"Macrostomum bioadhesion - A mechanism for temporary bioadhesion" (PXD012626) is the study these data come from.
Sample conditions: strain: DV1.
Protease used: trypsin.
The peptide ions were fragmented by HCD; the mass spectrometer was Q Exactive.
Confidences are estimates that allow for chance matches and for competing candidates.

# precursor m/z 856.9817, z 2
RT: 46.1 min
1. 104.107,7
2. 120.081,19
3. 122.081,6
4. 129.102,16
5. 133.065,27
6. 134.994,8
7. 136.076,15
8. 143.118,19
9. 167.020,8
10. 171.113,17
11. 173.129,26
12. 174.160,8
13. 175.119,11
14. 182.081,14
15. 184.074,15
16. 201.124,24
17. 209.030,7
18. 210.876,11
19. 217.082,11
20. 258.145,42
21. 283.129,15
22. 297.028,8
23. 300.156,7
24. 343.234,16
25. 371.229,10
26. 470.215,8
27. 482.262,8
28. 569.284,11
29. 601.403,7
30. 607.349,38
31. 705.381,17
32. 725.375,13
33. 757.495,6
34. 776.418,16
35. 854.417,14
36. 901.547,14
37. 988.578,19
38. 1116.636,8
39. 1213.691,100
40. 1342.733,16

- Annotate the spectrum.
  y1 at 175.12; y5 at 601.40; y7 at 757.50; y9 at 901.55; y10 at 988.58; y12 at 1116.64; y13 at 1213.69; y13²⁺ at 607.35; y14 at 1342.73; b2 at 201.12; b3 at 258.15; b4 at 371.23; b5-H2O at 482.26; a2 at 173.13; a4 at 343.23; internal GI-CO at 143.12; internal GI at 171.11; internal GIE at 300.16

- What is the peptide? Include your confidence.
  TVGIEPGASGSGVTLVLR 99%

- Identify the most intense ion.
  Ion y13 is the peak at m/z 1213.691: the last 13 residues (PGASGSGVTLVLR), charge 1+.

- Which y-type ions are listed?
  y1, y5, y7, y9, y10, y12, y13 and y14.

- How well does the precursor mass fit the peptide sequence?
  The m/z should be 856.9807 in theory, so the error is +1.2 ppm.